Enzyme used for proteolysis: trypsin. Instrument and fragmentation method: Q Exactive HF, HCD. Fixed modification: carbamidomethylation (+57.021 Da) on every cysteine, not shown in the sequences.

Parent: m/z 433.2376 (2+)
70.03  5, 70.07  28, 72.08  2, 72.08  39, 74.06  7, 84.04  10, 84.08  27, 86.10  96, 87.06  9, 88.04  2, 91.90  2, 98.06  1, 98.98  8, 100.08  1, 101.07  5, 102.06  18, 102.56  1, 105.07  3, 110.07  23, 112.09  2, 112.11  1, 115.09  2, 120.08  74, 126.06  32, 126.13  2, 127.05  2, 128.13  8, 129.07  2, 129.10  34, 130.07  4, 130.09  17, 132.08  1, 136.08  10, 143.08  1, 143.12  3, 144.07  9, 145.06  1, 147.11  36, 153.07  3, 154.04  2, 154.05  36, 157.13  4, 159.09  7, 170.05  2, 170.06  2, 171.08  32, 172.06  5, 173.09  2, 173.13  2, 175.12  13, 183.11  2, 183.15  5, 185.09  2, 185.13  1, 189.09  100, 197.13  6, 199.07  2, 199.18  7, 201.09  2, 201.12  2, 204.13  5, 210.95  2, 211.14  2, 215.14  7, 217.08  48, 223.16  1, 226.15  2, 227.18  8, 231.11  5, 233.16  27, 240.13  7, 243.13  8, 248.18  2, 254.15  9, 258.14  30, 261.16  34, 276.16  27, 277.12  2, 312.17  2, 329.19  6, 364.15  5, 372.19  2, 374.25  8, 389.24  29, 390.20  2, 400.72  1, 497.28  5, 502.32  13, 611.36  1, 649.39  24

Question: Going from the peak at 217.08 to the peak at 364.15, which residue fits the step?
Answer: The observed gap, 147.07, agrees with the residue mass of phenylalanine (F), 147.07.

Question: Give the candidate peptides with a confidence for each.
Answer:
- SEFLIEK [probable, 95%]

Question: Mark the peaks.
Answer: 84.04 = imm. E-H2O | 84.08 = imm. K-NH3 | 86.10 = imm. L/I | 102.06 = imm. E | 120.08 = imm. F | 129.10 = y1-H2O | 130.09 = y1-NH3 | 147.11 = y1 | 189.09 = a2 | 199.07 = b2-H2O | 199.18 = internal LI-CO | 215.14 = internal IE-CO | 217.08 = b2 | 227.18 = internal LI | 233.16 = internal FL-CO | 243.13 = internal IE | 258.14 = y2-H2O | 261.16 = internal FL | 276.16 = y2 | 277.12 = internal EF | 364.15 = b3 | 374.25 = internal FLI | 389.24 = y3 | 502.32 = y4 | 649.39 = y5